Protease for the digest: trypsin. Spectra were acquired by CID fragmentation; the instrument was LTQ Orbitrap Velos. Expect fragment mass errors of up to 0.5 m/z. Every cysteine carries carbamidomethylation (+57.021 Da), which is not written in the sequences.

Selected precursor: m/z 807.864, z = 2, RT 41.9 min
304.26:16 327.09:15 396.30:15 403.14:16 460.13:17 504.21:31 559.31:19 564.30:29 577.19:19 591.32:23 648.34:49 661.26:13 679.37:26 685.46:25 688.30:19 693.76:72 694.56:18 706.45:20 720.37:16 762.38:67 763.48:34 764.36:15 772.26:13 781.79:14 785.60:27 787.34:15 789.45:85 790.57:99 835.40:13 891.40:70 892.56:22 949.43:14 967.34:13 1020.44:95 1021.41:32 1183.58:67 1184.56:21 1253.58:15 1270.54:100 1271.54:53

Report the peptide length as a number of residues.
Residue count: 15.

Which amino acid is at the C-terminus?
It is arginine (R).

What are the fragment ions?
304.26,y2 +ER
403.14,y3 +V
504.21,y4 +T
591.32,y5 +S
648.34,y6 +G
762.38,y7 +N
891.40,y8 +E
1020.44,y9 +E
1183.58,y10 +Y
1270.54,y11 +S
685.46,y12^2 +V
967.34,b9
1253.58,y11-NH3
327.09,b4-H2O
577.19,b6-H2O
835.40,b8-H2O
949.43,b9-H2O
763.48,y7 isotope
892.56,y8 isotope
1021.41,y9 isotope
1184.56,y10 isotope
1271.54,y11 isotope

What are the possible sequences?
TGSVSYEENGSTVER (confident, 99%)

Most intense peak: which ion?
The annotation at m/z 1270.54 is y11, which stands for the last 11 residues (SYEENGSTVER), charge 1+.

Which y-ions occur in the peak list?
y2, y3, y4, y5, y6, y7, y8, y9, y10, y11 and y12.